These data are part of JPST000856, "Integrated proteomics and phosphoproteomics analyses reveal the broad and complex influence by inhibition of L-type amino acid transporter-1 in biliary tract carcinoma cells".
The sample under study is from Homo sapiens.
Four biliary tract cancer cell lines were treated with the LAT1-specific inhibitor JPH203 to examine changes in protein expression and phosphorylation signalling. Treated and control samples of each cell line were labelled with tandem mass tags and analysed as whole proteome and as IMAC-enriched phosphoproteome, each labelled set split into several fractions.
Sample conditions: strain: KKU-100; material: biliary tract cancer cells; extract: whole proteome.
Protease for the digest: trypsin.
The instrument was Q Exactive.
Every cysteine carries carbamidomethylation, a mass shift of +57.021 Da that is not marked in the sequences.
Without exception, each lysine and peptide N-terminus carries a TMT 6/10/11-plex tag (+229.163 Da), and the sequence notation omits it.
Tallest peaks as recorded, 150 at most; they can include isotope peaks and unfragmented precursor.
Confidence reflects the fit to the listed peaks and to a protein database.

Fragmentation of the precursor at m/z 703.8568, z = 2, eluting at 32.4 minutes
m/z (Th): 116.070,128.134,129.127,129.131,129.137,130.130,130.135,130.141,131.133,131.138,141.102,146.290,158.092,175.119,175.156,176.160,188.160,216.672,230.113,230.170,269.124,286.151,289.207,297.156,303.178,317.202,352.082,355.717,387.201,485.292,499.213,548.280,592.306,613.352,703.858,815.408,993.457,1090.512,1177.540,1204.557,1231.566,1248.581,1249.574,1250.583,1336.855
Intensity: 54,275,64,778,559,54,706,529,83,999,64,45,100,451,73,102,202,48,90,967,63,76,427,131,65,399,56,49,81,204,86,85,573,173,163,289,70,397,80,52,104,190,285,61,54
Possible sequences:
#1 SPAQSDSTTQR, 0.99
PTMs: only the fixed ones; Monoisotopic mass: 1405.7000 Da; Precursor error: -0.7 ppm; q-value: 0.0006; Species: Homo sapiens; Observed mass: 1405.699 Da; Stretches of unproven order: S5-D6, S7-T9
Ions assigned:
ion	m/z
y1 +R	175.119
y2 +Q	303.178
y5 +STT	592.306
y9	993.457
y10 +P	1090.512
b1 +S	317.202
b3 +PA	485.292
b4 +Q	613.352
b6 +SD	815.408
y1-NH3	158.092
y2-NH3	286.151
y3-NH3	387.201
a1	289.207
prec^2+	703.858
internal TQ	230.113
internal PAQ	297.156
internal PAQSD	499.213
tag ion	230.170
reporter	128.134
reporter	129.127
reporter	129.131
reporter	129.137
reporter	130.130
reporter	130.135
reporter	130.141
reporter	131.133
reporter	131.138